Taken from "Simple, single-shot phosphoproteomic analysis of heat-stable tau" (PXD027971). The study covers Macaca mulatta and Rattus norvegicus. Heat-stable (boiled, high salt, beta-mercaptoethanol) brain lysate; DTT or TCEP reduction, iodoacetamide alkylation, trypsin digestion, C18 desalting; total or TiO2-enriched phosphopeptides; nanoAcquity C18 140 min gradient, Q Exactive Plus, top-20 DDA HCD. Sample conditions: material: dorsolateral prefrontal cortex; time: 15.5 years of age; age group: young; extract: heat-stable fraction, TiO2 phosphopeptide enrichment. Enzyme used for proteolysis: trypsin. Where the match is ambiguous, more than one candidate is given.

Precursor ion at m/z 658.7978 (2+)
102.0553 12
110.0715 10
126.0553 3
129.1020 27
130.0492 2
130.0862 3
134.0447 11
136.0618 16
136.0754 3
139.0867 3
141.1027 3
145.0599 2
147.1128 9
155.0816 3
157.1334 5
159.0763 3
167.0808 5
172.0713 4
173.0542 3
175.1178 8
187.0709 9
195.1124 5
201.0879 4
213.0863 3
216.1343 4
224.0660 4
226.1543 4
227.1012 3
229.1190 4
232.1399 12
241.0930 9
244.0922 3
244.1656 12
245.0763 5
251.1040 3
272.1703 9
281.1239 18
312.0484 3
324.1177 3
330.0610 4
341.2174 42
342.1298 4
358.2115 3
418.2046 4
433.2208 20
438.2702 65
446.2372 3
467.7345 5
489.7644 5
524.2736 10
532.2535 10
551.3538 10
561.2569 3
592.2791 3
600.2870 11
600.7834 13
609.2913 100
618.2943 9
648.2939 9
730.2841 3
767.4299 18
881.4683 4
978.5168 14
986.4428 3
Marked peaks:
- y1 +K, 147.1128
- y2 +P, 244.1656
- y3 +P, 341.2174
- y4 +P, 438.2702
- y5 +L, 551.3538
- y7 +SE, 767.4299
- y8 +N, 881.4683
- y9 +P, 978.5168
- y9^2, 489.7644
- b2 +GN, 172.0713
- y1-H2O, 129.1020
- y1-NH3, 130.0862
- y2-H2O, 226.1543
- y10-H3PO4^2, 524.2736
- b3-H3PO4, 241.0930
- E immonium, 102.0553
Best match: GNS[+79.9663]PNSELPPPK
Confidence: very high, 99%
Alternatives: none in contention
Theoretical neutral mass: 1315.5809 Da
Share of listed intensity explained: 39%
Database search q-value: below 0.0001
Source protein: Protein PRRC2A (PRRC2A, Q5TM26)
Position in protein: 378-389
Organism: Macaca mulatta
Residues whose order the peaks leave open: G1-N2, S6-E7